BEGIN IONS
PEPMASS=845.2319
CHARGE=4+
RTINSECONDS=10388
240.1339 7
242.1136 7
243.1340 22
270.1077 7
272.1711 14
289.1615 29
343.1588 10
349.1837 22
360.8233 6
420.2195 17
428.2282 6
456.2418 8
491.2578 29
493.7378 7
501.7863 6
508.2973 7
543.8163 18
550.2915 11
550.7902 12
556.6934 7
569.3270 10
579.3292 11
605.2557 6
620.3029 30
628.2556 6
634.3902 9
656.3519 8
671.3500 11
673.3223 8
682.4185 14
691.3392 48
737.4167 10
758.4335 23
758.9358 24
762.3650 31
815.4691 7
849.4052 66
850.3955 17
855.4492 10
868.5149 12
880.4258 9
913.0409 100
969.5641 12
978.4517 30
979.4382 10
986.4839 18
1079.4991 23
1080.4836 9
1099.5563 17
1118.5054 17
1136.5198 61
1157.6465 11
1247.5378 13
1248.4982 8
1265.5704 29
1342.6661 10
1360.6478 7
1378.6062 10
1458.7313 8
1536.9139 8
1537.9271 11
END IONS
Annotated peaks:
* 289.1615 = y3+ +GGR
* 758.4335 = y14++
* 913.0409 = y17++ +PVL
* 969.5641 = y18++ +L
* 855.4492 = b7+
* 428.2282 = b7++
* 986.4839 = b8+ +M
* 493.7378 = b8++
* 1099.5563 = b9+ +I
* 550.2915 = b9++
* 671.3500 = b11++ +LE
* 240.1339 = b3-H2O+
* 550.7902 = b9++ isotope
* 758.9358 = y14++ isotope
Best match: SGIK(+57.02)PEWMILEVLPVLPPELRPLVPLDGGR 35%
Neutral mass: 3376.898 Da

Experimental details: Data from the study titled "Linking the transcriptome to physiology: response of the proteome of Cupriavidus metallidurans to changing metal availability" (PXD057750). Sample organism: Cupriavidus metallidurans CH34. Sample conditions: medium: Tris-buffered mineral salt medium with sodium gluconate. Digestion of the proteins employed trypsin. The fragmentation method was HCD, and the measurements were made on Orbitrap Exploris 480.